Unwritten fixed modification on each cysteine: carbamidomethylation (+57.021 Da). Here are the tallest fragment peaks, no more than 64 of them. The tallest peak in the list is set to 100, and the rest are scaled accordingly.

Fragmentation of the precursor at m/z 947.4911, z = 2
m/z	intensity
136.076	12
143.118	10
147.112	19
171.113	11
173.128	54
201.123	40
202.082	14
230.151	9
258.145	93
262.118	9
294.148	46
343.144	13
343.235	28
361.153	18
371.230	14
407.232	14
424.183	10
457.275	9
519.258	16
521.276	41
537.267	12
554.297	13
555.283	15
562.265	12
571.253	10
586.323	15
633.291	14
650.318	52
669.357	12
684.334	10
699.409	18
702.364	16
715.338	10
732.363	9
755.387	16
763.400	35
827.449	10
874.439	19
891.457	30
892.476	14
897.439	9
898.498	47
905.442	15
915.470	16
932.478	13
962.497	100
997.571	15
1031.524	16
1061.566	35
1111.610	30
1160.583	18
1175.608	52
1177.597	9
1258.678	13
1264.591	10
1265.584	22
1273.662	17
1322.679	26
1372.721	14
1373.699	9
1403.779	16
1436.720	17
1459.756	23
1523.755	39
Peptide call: SIGLSNFNVAQIENIM(+15.99)K (confidence 0.99)
PTMs: oxidation on M16
Calculated monoisotopic mass: 1892.9666 Da
Matched intensity: 73%
Bonds covered: 15 of 16
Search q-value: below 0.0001
Source protein: NADP-dependent oxidoreductase domain-containing protein (100116032, A0A7M7G397)
Position in protein: 184-200
Taxon: Nasonia vitripennis
Assigned peaks:
136.076	12	n/a
143.118	10	internal-IG-CO
147.112	19	y1
171.113	11	internal-IG
173.128	54	a2
201.123	40	b2
202.082	14	internal-SN
230.151	9	a3
258.145	93	b3
262.118	9	internal-NF
294.148	46	y2
343.144	13	n/a
343.235	28	a4
361.153	18	n/a
371.230	14	b4
407.232	14	y3
424.183	10	n/a
457.275	9	y4-CH4SO
519.258	16	n/a
521.276	41	y4
537.267	12	n/a
554.297	13	b6-H2O
555.283	15	n/a
562.265	12	n/a
571.253	10	n/a
586.323	15	y5-CH4SO
633.291	14	y5-NH3
650.318	52	y5
669.357	12	n/a
684.334	10	n/a
699.409	18	n/a
702.364	16	n/a
715.338	10	n/a
732.363	9	n/a
755.387	16	n/a
763.400	35	y6
827.449	10	n/a
874.439	19	y7-NH3
891.457	30	y7
892.476	14	n/a
897.439	9	n/a
898.498	47	y8-CH4SO
905.442	15	n/a
915.470	16	n/a
932.478	13	b9
962.497	100	y8
997.571	15	y9-CH4SO
1031.524	16	n/a
1061.566	35	y9
1111.610	30	y10-CH4SO
1160.583	18	n/a
1175.608	52	y10
1177.597	9	n/a
1258.678	13	y11-CH4SO
1264.591	10	n/a
1265.584	22	n/a
1273.662	17	n/a
1322.679	26	y11
1372.721	14	y12-CH4SO
1373.699	9	b13
1403.779	16	n/a
1436.720	17	y12
1459.756	23	y13-CH4SO
1523.755	39	y13

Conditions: Source organism: Nasonia vitripennis. The digesting enzyme was trypsin. Mass spectrometer used: Q Exactive HF.